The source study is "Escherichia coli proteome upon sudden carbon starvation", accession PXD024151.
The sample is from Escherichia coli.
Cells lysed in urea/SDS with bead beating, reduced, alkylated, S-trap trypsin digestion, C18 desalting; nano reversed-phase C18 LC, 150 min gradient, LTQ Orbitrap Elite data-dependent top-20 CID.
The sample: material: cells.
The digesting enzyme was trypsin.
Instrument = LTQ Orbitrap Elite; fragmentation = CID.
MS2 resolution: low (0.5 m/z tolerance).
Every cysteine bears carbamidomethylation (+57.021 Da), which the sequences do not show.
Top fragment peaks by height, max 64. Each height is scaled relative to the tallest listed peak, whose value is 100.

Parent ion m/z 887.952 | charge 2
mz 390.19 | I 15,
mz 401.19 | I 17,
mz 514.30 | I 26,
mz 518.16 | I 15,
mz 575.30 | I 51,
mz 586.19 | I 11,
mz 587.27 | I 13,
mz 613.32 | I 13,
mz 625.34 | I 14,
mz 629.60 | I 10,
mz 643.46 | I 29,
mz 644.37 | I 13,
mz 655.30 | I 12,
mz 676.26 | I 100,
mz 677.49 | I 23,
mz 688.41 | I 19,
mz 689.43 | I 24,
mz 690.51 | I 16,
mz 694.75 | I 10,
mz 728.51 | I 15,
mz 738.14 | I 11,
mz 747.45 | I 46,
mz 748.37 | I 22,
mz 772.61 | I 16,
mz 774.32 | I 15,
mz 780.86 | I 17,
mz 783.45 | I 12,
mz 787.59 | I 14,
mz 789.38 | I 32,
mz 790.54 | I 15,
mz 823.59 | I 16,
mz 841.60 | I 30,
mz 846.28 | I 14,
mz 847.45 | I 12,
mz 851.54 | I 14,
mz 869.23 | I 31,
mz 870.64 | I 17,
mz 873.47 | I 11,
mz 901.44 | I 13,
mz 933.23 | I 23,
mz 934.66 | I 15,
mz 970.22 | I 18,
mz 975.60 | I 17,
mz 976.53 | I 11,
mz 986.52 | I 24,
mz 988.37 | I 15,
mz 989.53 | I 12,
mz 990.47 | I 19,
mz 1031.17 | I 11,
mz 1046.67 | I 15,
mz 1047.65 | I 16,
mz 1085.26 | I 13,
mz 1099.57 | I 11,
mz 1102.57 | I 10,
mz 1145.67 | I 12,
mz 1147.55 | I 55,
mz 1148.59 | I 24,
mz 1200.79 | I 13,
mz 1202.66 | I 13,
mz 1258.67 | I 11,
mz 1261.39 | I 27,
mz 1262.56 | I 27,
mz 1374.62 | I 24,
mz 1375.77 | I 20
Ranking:
1. TLWINGDWITGQGASR, very strong
Elemental formula: C79H119N23O24; Calculated mass: 1773.8798 Da; Share of listed intensity explained: 39%; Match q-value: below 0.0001; Protein: N-succinylglutamate 5-semialdehyde dehydrogenase (astD, Q7ADE6); Protein's organism: Escherichia coli
Assigned peaks: {"676.26": "y7", "1147.55": "y11", "575.30": "y6", "789.38": "y8", "514.30": "b4", "1374.62": "y13", "1148.59": "y11 isotope", "986.52": "b8", "1375.77": "y13 isotope", "780.86": "y14++", "975.60": "y9", "401.19": "b3", "518.16": "y5", "790.54": "y8 isotope", "390.19": "y4", "783.45": "b7-NH3", "976.53": "y9 isotope", "1099.57": "b9"}